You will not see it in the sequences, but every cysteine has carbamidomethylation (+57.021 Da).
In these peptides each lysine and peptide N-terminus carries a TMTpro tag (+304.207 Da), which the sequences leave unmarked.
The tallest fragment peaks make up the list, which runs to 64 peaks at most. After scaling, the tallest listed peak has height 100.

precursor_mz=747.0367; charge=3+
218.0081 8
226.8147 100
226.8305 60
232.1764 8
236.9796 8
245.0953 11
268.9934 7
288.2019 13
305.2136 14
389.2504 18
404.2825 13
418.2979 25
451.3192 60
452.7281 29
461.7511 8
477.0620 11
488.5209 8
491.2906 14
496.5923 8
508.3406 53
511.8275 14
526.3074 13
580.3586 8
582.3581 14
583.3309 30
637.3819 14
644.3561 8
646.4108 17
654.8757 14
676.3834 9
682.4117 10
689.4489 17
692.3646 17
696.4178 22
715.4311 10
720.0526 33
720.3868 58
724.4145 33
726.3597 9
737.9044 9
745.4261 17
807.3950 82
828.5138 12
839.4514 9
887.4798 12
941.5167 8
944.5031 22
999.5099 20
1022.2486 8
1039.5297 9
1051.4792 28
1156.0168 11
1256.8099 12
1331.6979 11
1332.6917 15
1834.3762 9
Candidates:
- WSNDPM(ox)IMGYSEGK [95%]
Elemental formula: C86[13C]14H153N19[15N]4O30S2; Protein: Peptidase C39-like domain-containing protein (Bd1053, Q6MP16); Position in protein: 227-240; Protein's organism: Bdellovibrio bacteriovorus; Order taken from the database: S2-N3, P5-M6, I7-M8
Ion assignments: 807.3950 [b4+] | 451.3192 [y1+] | 508.3406 [y2+] | 724.4145 [y4+] | 1051.4792 [b6+] | 944.5031 [y6+] | 692.3646 [b3+] | 491.2906 [b1+] | 305.2136 [tag ion] | 637.3819 [y3+] | 887.4798 [y5+]

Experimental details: The sample was prepared from Bdellovibrio bacteriovorus HD100. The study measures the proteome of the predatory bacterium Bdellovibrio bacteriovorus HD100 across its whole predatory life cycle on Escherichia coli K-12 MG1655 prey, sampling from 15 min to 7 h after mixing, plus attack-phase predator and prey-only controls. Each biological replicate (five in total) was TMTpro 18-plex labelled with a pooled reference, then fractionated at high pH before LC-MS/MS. Recorded for this sample: strain: HD100 and K-12 MG1655; material: cell pellet; genotype: wild type; medium: Ca/HEPES buffer. The enzyme used for digestion was trypsin. Acquired on Orbitrap Fusion Lumos.